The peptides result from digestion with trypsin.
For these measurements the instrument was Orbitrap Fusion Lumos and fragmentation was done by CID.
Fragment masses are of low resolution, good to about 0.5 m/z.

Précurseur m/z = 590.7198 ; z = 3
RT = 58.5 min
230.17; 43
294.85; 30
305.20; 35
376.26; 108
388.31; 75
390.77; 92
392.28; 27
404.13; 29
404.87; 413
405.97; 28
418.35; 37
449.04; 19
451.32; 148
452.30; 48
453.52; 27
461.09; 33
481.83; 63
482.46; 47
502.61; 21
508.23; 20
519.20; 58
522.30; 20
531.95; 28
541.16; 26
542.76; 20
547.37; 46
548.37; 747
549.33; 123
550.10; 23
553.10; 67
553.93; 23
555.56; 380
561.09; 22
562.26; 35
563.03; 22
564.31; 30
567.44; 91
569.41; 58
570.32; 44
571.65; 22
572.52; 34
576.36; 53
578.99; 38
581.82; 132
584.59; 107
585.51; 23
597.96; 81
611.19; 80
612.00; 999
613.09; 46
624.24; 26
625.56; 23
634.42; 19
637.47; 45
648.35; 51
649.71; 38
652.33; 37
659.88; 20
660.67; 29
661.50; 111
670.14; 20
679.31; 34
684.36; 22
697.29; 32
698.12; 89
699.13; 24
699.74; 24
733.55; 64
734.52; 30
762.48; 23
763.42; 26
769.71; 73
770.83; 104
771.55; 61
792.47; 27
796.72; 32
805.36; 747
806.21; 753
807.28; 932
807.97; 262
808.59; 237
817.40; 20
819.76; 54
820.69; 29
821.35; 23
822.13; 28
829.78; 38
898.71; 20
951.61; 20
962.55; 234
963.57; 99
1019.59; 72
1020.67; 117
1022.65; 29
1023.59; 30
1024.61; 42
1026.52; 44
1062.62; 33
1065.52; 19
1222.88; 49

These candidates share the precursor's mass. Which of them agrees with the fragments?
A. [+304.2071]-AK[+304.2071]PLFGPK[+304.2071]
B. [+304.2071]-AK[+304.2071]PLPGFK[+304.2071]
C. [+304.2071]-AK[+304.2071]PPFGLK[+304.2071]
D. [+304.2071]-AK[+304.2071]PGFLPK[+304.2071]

D

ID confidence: near certain, 99%
Interpreted peaks:
451.32	y1
548.37	y2
661.50	y3
698.12	y7^2
376.26	b1
555.56	b5^2
1222.88	b6
612.00	b6^2
404.87	y4^2 or b2^2
808.59	b2 or y4
962.55	y6 or b4
452.30	y1 M+1
549.33	y2 M+1